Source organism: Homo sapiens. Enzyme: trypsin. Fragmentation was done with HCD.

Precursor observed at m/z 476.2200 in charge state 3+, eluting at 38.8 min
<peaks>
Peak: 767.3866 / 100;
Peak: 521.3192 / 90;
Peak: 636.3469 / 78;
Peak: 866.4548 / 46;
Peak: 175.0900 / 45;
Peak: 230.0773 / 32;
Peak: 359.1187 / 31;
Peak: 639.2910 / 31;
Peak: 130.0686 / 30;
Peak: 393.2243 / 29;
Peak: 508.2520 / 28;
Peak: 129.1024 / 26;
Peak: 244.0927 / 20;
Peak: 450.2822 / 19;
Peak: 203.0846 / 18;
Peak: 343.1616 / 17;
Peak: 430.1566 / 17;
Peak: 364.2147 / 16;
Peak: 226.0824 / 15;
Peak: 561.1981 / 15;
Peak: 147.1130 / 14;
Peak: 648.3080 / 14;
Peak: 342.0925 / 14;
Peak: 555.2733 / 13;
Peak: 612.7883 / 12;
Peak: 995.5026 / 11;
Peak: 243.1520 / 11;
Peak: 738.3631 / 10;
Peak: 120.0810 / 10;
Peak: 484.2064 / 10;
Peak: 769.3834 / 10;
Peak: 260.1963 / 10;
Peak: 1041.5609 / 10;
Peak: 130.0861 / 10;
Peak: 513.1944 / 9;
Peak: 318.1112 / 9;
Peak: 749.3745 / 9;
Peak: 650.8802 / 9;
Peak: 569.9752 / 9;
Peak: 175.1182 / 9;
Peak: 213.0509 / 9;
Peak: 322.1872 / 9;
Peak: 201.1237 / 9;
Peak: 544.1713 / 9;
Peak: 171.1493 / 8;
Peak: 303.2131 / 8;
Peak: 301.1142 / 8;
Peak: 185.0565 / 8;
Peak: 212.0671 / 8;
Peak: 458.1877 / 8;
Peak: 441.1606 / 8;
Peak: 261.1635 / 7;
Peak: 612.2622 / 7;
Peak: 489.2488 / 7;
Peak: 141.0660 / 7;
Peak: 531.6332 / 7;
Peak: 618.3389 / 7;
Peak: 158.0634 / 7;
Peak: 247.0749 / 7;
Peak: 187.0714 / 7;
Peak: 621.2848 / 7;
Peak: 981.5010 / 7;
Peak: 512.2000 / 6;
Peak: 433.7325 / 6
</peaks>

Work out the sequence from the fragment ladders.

The uncharged mass of the precursor at m/z 476.2200 (3+) is 1425.638 Da.

y-ion ladder, read starting at the C-terminus, from H2O plus a proton (19.018):
y1 147.1130: +128.0952 = K
y2 303.2131: +156.1001 = R
y3 450.2822: +147.0691 = F
y4 521.3192: +71.0370 = A
y5 636.3469: +115.0277 = D
y6 767.3866: +131.0397 = M
y7 866.4548: +99.0682 = V
y8 995.5026: +129.0478 = E
Intact peptide (MH+) less the final y ion: 431.14 = residues not identified by this step

From the N-terminus, the b series, with one proton (1.007) as its origin:
b2 203.0846: +202.0773 = maybe A + M, or D + S, or T + T; order not shown
b3 318.1112: +115.0266 = D
b5 561.1981: +243.0869 = maybe D + Q, or E + N, or G + W; order not shown

Given the precursor mass, the b ion at 318.1112 and the y ion at 995.5026 break bonds that are 114.04 apart: N

Putting the steps together: {202.0773}DNEVMDAFRK. This is not a full sequence.

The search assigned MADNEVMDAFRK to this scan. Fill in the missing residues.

The gap of 202.0773 is MA, calculated 202.078.
Its calculated mass is 1425.638 Da, and the precursor gives 1425.638.

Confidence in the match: 99%
Ions assigned:
147.1130 y(1)
303.2131 y(2)
450.2822 y(3)
521.3192 y(4)
261.1635 y(4)^2
636.3469 y(5)
767.3866 y(6)
866.4548 y(7)
433.7325 y(7)^2
995.5026 y(8)
555.2733 y(9)^2
612.7883 y(10)^2
648.3080 y(11)^2
203.0846 b(2)
318.1112 b(3)
561.1981 b(5)
129.1024 y(1)-18
130.0861 y(1)-17
618.3389 y(5)-18
749.3745 y(6)-18
489.2488 y(8)-18^2
544.1713 b(5)-17
175.0900 a(2)
187.0714 internal AD
226.0824 internal NE-18
230.0773 internal DN
244.0927 internal NE
247.0749 internal MD
301.1142 internal ADN
343.1616 internal NEV
359.1187 internal DNE
430.1566 internal ADNE
458.1877 internal DNEV
120.0810 Imm-F